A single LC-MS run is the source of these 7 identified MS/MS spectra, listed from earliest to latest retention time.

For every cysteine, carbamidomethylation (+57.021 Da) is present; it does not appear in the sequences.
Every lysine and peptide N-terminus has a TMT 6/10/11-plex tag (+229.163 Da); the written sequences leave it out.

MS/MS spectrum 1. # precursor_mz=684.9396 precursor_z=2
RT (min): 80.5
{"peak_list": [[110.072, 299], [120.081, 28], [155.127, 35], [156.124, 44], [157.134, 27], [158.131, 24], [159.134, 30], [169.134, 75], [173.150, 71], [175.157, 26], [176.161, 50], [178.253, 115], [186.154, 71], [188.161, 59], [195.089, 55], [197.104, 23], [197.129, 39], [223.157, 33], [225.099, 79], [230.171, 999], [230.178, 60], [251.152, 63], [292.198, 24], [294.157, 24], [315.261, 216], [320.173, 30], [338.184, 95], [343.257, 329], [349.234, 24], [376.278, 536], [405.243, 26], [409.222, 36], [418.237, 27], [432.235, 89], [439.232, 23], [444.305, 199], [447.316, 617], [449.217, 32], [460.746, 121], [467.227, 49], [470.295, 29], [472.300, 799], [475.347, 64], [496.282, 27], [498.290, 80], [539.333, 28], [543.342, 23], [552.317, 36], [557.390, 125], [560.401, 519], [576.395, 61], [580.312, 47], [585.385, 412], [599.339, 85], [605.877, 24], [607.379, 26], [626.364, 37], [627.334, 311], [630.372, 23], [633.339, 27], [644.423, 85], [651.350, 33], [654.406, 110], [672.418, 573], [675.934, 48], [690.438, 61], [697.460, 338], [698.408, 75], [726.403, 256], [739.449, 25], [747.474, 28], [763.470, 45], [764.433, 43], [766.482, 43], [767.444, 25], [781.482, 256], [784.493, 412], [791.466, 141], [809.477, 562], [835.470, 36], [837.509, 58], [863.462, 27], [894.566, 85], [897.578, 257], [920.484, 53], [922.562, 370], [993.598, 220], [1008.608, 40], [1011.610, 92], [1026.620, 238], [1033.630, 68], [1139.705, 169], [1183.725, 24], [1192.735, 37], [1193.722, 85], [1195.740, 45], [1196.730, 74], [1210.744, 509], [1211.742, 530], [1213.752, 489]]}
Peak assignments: y1 +K = 376.278, y2 +A = 447.316, y3 +L = 560.401, y4 +H = 697.460, y4²⁺ = 349.234, y5 +S = 784.493, y6 +L = 897.578, y7 +E = 1026.620, b1 +L = 343.257, b2 +E = 472.300, b3 +L = 585.385, b4 +S = 672.418, b5 +H = 809.477, b5²⁺ = 405.243, b6 +L = 922.562, b7 +A = 993.598, y5-H2O = 766.482, y7-H2O = 1008.608, b4-H2O = 654.406, b5-H2O = 791.466, a1 = 315.261, a2 = 444.305, a3 = 557.390, a4 = 644.423, a5 = 781.482, a6 = 894.566, precursor-H2O²⁺ = 675.934, internal SH-CO = 197.104, internal HL-CO = 223.157, internal SH = 225.099, internal HL = 251.152, internal LSH-H2O = 320.173, internal LSH = 338.184, internal SHLA = 409.222, internal ELSH = 467.227, immonium H = 110.072, tag ion = 230.171
Ranking:
1) LELSHLAK (secure)
Mods: only the fixed ones | Molecular formula: C57[13C]8H111N13[15N]2O16 | Share of listed intensity explained: 65% | Bonds covered: 7 of 7 | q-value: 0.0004

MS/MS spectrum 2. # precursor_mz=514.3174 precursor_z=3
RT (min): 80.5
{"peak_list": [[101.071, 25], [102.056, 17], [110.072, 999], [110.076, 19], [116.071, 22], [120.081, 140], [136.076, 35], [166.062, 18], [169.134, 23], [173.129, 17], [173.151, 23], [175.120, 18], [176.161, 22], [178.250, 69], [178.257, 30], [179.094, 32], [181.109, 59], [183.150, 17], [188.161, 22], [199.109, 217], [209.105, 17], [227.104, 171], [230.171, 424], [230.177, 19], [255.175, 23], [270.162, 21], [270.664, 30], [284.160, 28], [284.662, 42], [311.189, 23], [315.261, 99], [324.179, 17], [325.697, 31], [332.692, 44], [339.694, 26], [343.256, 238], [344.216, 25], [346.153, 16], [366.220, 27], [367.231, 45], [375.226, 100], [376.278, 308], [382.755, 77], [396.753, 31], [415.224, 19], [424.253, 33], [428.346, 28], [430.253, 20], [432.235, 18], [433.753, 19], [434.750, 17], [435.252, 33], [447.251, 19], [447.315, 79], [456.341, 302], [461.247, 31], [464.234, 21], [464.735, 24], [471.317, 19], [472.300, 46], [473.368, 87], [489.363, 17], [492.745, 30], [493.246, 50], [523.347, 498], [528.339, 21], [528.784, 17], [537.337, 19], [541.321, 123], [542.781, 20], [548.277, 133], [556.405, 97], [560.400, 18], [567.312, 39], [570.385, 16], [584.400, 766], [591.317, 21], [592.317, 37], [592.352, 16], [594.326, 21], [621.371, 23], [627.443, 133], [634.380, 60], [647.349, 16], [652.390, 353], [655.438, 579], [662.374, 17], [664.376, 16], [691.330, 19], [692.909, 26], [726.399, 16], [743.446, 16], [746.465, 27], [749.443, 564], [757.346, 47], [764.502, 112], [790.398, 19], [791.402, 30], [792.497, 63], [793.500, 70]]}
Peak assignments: y1 +K = 376.278, y2 +F = 523.347, y3 +E = 652.390, y4 +P = 749.443, y4²⁺ = 375.226, b1 +L = 343.256, b2 +L = 456.341, b3 +Q = 584.400, b4 +A = 655.438, b5 +H = 792.497, b5²⁺ = 396.753, y3-H2O = 634.380, y4-H2O²⁺ = 366.220, y5-H2O²⁺ = 434.750, a1 = 315.261, a2 = 428.346, a3 = 556.405, a4 = 627.443, a5 = 764.502, internal AH-CO = 181.109, internal PE-CO = 199.109, internal AH = 209.105, internal PE = 227.104, immonium Q = 101.071, immonium E = 102.056, immonium H = 110.072, immonium F = 120.081, tag ion = 230.171
Ranking:
1) LLQAHPEFK (secure)
Mods: only the fixed ones | Molecular formula: C67[13C]8H119N15[15N]2O17 | Share of listed intensity explained: 74% | Bonds covered: 8 of 8 | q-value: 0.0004

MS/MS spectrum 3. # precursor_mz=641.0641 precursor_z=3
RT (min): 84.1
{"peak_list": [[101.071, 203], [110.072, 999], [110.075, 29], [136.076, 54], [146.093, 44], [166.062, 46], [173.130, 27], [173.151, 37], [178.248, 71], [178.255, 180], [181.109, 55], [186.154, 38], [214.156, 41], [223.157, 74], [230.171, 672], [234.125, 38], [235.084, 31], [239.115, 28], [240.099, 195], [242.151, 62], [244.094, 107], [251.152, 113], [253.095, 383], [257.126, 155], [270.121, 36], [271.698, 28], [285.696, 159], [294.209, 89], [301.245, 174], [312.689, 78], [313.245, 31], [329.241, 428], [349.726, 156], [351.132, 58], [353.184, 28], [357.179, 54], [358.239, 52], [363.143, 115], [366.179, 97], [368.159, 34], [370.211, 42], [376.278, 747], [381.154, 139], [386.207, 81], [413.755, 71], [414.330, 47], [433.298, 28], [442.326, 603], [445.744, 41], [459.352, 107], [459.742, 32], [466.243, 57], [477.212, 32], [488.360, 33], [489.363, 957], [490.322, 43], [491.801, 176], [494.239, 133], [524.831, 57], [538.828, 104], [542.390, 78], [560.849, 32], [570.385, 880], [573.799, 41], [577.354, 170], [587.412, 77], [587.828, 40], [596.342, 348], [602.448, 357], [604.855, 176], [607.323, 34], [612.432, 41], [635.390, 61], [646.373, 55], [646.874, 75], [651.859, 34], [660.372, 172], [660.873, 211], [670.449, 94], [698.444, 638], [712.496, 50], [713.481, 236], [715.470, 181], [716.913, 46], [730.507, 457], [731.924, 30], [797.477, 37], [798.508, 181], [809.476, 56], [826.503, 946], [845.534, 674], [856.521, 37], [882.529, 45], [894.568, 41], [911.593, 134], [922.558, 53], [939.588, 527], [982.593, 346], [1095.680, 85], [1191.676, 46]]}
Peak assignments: y1 +K = 376.278, y2 +L = 489.363, y3 +I = 602.448, y4 +Q = 730.507, y5 +D = 845.534, y6 +H = 982.593, y6²⁺ = 491.801, y7 +L = 1095.680, b1 +V = 329.241, b2 +L = 442.326, b3 +Q = 570.385, b4 +Q = 698.444, b5 +Q = 826.503, b6 +L = 939.588, b7²⁺ +H = 538.828, b8 +D = 1191.676, b8²⁺ = 596.342, b9²⁺ +Q = 660.372, b10²⁺ +I = 716.913, y4-H2O = 712.496, y4-NH3 = 713.481, y10-NH3²⁺ = 731.924, b5-NH3 = 809.476, b6-NH3 = 922.558, b8-NH3²⁺ = 587.828, b9-NH3²⁺ = 651.859, a1 = 301.245, a2 = 414.330, a3 = 542.390, a4 = 670.449, a5 = 798.508, a6 = 911.593, precursor-NH3³⁺ = 635.390, internal LQ-CO = 214.156, internal LH-CO = 223.157, internal LQ = 242.151, internal DQ = 244.094, internal LH = 251.152, internal HD = 253.095, internal QQ = 257.126, internal DQI = 357.179, internal LHD = 366.179, internal LQQ = 370.211, internal HDQ = 381.154, internal QLHD = 494.239, immonium Q = 101.071, immonium H = 110.072, tag ion = 230.171, b9²⁺ isotope = 660.873
Ranking:
1) VLQQQLHDQILK (secure)
Mods: only the fixed ones | Molecular formula: C81[13C]8H151N21[15N]2O23 | Share of listed intensity explained: 80% | Bonds covered: 11 of 11 | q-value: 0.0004

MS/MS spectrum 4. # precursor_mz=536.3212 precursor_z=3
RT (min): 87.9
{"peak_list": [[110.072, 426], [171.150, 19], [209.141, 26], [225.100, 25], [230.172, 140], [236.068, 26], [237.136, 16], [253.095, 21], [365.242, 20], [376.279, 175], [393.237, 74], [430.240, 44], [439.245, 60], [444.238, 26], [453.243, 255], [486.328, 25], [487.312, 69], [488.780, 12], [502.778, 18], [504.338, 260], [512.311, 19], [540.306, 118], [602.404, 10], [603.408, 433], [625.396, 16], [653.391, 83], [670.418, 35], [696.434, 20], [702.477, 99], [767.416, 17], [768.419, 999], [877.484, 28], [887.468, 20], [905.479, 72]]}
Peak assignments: y1 +K = 376.279, y2 +Q = 504.338, y3 +V = 603.408, y4 +V = 702.477, b1 +Y = 393.237, b2 +F = 540.306, b3 +L = 653.391, b4 +D = 768.419, b5 +H = 905.479, b5²⁺ = 453.243, b6²⁺ +V = 502.778, y2-H2O = 486.328, y2-NH3 = 487.312, b5-H2O = 887.468, b5-H2O²⁺ = 444.238, a1 = 365.242, a2 = 512.311, a3 = 625.396, a5 = 877.484, internal HV-CO = 209.141, internal DH-CO = 225.100, internal HV = 237.136, internal DH = 253.095, immonium H = 110.072, tag ion = 230.172
Ranking:
1) YFLDHVVQK (secure)
Mods: only the fixed ones | Molecular formula: C71[13C]8H121N15[15N]2O18 | Share of listed intensity explained: 93% | Bonds covered: 8 of 8 | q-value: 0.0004

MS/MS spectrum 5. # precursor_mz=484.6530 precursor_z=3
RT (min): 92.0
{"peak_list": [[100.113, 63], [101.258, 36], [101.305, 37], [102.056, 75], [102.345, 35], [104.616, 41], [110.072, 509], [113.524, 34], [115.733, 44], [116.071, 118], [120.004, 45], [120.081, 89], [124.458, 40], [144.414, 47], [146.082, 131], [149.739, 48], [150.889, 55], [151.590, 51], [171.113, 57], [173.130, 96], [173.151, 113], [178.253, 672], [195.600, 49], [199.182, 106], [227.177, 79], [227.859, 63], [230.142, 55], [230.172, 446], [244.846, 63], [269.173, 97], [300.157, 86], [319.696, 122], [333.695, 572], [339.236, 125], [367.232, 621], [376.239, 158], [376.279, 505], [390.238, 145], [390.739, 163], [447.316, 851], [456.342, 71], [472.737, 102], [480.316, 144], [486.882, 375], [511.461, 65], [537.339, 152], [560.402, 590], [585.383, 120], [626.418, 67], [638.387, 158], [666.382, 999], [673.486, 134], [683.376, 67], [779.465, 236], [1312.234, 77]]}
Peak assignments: y1 +K = 376.279, y2 +A = 447.316, y3 +L = 560.402, y4 +L = 673.486, b1 +H = 367.232, b2 +I = 480.316, b3 +G = 537.339, b3²⁺ = 269.173, b4 +E = 666.382, b4²⁺ = 333.695, b5 +L = 779.465, b5²⁺ = 390.238, a1 = 339.236, a4 = 638.387, internal IG = 171.113, internal LL-CO = 199.182, internal LL = 227.177, internal IGE = 300.157, immonium E = 102.056, immonium H = 110.072, tag ion = 230.172
Ranking:
1) HIGELLLAK (secure)
Mods: only the fixed ones | Molecular formula: C62[13C]8H120N14[15N]2O16 | Share of listed intensity explained: 66% | Bonds covered: 8 of 8 | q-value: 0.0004

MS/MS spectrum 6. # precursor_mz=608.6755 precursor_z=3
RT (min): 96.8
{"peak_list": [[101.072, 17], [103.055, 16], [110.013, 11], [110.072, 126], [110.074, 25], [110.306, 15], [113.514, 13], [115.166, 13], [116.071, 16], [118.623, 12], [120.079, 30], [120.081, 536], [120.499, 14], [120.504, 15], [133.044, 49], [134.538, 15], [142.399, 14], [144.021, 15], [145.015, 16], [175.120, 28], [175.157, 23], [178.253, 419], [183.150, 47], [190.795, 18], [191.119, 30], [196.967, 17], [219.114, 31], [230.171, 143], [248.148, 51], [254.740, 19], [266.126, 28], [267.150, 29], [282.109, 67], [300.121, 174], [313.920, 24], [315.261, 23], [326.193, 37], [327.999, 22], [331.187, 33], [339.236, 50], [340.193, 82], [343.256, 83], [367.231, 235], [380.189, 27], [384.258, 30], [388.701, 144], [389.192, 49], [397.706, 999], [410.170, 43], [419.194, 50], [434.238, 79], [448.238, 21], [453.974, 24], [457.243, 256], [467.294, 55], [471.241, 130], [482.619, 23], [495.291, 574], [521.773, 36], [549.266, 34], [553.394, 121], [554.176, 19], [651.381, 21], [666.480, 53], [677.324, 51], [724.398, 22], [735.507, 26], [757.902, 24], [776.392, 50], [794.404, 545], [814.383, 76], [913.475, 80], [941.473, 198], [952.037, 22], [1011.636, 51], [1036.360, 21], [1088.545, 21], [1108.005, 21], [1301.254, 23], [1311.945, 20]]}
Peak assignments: y1 +R = 175.120, y4 +GTT = 434.238, y5 +D = 549.266, y6 +Q = 677.324, y7 +H = 814.383, b1 +L = 343.256, b3 +PI = 553.394, b4 +L = 666.480, b11²⁺ = 724.398, a1 = 315.261, immonium Q = 101.072, immonium H = 110.072, immonium C(cam) = 133.044, tag ion = 230.171
Ranking:
1) LPILCALHQDGTTR (probable)
Mods: only the fixed ones | Molecular formula: C76[13C]4H135N22[15N]O23S | Share of listed intensity explained: 13% | Bonds covered: 9 of 13 | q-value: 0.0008

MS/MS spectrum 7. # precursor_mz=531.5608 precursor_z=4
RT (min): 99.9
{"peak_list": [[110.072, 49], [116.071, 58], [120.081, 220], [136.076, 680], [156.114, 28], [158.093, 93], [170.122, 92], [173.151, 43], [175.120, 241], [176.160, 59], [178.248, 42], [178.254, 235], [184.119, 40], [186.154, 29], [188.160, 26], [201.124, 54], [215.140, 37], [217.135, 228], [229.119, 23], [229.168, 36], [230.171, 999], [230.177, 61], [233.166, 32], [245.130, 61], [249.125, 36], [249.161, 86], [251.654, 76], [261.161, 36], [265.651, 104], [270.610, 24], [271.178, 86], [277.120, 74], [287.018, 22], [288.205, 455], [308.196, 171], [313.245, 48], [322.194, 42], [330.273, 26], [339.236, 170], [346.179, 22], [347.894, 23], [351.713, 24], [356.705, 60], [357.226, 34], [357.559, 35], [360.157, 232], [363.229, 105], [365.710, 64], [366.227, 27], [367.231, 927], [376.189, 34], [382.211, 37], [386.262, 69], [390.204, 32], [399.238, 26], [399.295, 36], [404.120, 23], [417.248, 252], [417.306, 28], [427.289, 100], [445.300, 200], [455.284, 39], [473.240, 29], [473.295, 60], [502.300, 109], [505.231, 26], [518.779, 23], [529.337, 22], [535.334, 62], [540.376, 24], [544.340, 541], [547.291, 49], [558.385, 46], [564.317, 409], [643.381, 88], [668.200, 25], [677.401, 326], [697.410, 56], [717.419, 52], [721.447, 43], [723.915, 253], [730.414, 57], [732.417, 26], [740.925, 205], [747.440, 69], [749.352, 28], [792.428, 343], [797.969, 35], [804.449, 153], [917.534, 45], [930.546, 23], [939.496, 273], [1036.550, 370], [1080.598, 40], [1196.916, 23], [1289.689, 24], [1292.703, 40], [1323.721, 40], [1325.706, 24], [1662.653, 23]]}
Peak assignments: y1 +R = 175.120, y2 +L = 288.205, y3 +E = 417.248, y4 +F = 564.317, y5 +L = 677.401, y6 +D = 792.428, y7 +F = 939.496, y8 +P = 1036.550, y8²⁺ = 518.779, y9²⁺ +K = 697.410, y10²⁺ +S = 740.925, b1 +H = 367.231, b1²⁺ = 184.119, b2²⁺ +Y = 265.651, b3 +I = 643.381, b3²⁺ = 322.194, b4 +S = 730.414, b4²⁺ = 365.710, b5²⁺ +K = 544.340, b5³⁺ = 363.229, b8²⁺ +PFD = 723.915, y1-NH3 = 158.093, y2-NH3 = 271.178, y3-H2O = 399.238, y4-NH3 = 547.291, y10-NH3²⁺ = 732.417, b4-H2O²⁺ = 356.705, b5-H2O²⁺ = 535.334, a1 = 339.236, a2 = 502.300, internal IS = 201.124, internal PF-CO = 217.135, internal DL = 229.119, internal LF-CO = 233.166, internal PF = 245.130, internal FE-CO = 249.125, internal LF = 261.161, internal FE = 277.120, internal PFD = 360.157, internal FDL = 376.189, internal LFE = 390.204, internal SK-CO = 417.306, internal SK-H2O = 427.289, internal SK = 445.300, internal PFDL = 473.240, internal DLFE = 505.231, internal ISK-H2O = 540.376, internal ISK = 558.385, internal KPFD = 717.419, internal YISK = 721.447, internal PFDLFE = 749.352, immonium H = 110.072, immonium F = 120.081, immonium Y = 136.076, tag ion = 230.171
Ranking:
1) HYISKPFDLFELR (secure)
Mods: only the fixed ones | Molecular formula: C96[13C]8H157N21[15N]2O24 | Share of listed intensity explained: 81% | Bonds covered: 12 of 12 | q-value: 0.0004

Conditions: The origin of the sample is Desulfitobacterium hafniense DCB-2. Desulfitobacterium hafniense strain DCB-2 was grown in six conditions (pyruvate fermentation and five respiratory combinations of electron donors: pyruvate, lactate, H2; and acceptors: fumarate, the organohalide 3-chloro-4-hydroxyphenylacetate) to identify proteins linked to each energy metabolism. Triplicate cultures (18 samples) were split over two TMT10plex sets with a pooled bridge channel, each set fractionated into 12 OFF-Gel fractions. Experimental condition: strain: DCB-2; material: cells; extract: OFF-Gel peptide fraction; fraction: 09. For digestion, trypsin was used. Acquisition details: instrument Orbitrap Fusion Lumos, fragmentation HCD.